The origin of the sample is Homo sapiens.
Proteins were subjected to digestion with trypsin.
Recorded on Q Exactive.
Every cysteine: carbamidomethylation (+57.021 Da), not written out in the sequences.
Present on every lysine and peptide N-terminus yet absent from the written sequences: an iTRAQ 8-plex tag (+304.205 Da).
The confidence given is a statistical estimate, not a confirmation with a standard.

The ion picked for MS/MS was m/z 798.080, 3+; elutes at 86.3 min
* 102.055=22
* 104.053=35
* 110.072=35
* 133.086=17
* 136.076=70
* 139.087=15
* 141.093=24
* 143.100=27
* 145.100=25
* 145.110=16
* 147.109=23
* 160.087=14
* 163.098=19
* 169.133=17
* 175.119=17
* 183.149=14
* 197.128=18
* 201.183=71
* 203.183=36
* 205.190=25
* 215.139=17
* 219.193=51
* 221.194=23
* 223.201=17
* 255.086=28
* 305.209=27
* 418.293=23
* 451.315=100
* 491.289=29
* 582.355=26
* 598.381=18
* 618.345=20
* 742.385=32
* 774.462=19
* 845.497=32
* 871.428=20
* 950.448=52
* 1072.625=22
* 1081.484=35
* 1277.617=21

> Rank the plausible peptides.
WSQEDMLTLLECMK
Estimated confidence: 99%
Not ruled out: n/a

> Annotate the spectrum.
451.315 is y1 +K | 582.355 is y2 +M | 742.385 is y3 +C | 871.428 is y4 +E | 491.289 is b1 +W | 950.448 is b5 | 1081.484 is b6 +M | 1277.617 is b8-H2O | 102.055 is immonium E | 104.053 is immonium M | 305.209 is whole tag